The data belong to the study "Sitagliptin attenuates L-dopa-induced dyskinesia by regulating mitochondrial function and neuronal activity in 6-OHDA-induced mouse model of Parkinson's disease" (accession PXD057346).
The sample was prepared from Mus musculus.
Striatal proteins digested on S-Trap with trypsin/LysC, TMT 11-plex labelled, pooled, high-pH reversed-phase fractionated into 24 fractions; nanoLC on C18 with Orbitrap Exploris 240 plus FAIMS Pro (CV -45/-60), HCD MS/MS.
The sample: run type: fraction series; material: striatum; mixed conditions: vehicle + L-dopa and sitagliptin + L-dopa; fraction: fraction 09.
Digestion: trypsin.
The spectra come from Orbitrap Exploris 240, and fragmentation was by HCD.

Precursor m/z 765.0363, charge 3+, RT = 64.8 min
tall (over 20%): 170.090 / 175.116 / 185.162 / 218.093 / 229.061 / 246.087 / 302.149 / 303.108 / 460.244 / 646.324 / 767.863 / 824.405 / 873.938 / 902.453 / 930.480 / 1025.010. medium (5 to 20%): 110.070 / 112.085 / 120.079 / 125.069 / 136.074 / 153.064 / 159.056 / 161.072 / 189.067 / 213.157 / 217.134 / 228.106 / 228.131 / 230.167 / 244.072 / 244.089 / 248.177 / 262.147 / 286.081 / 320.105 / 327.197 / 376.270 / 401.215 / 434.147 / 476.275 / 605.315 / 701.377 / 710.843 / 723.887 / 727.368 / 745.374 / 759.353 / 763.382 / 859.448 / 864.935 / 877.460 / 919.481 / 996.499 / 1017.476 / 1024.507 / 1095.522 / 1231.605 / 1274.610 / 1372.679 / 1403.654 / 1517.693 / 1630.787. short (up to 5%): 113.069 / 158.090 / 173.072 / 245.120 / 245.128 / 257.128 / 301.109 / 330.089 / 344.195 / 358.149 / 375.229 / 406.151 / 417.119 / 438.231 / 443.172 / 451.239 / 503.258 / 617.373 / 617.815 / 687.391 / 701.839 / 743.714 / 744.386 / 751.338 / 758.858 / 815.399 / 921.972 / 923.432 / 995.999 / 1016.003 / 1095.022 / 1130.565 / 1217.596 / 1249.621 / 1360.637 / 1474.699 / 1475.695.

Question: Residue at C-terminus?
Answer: Arginine, i.e. R.

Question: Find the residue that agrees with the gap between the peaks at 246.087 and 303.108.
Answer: The separation is 57.021, consistent with glycine (G) at residue mass 57.021.

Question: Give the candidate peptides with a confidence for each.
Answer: NMGMIVINEGSLDGTRETLSR (0.99)

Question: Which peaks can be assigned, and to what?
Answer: 460.244 -> y8^2, 246.087 -> b2, 303.108 -> b3, 873.938 -> y16^2, 824.405 -> y15^2, 175.116 -> y1, 218.093 -> a2, 767.863 -> y14^2, 1025.010 -> y19^2 isotope, 930.480 -> y17^2, 185.162 -> IV-CO internal, 646.324 -> y12^2, 229.061 -> b2-NH3, 302.149 -> GMI internal, 902.453 -> y8-NH3, 919.481 -> y8, 1024.507 -> y19^2, 1017.476 -> y9-NH3, 213.157 -> IV internal, 189.067 -> MG internal, 1274.610 -> y12-NH3, 286.081 -> b3-NH3, 434.147 -> b4, 1517.693 -> y14-NH3, 605.315 -> y5, 476.275 -> y4, 244.089 -> NE internal, 228.131 -> IN internal, 710.843 -> y13^2, 112.085 -> imm R-NH3, 320.105 -> MGM internal, 1403.654 -> y13-NH3, 401.215 -> GMIV internal, 996.499 -> y18^2 isotope, 759.353 -> y14-NH3^2, 262.147 -> y2, 161.072 -> MG-CO internal, 864.935 -> y16-H2O^2, 1630.787 -> y15-NH3, 327.197 -> VIN internal, 217.134 -> MI-CO internal, 417.119 -> b4-NH3, 451.239 -> y8-H2O^2, 758.858 -> y14-H2O^2, 245.128 -> MI internal, 1130.565 -> y10-NH3, 158.090 -> y1-NH3, 1217.596 -> y11-NH3, 301.109 -> NEG internal, 995.999 -> y18^2, 406.151 -> a4, 375.229 -> y3, 344.195 -> MIV internal, 701.839 -> y13-H2O^2, 744.386 -> y6-NH3, 815.399 -> y15-H2O^2, 921.972 -> y17-NH3^2, 617.815 -> y11^2, 245.120 -> y2-NH3, 1016.003 -> y19-NH3^2

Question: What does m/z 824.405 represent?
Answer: m/z 824.405: y15^2, the last 15 residues (INEGSLDGTRETLSR), charge 2+.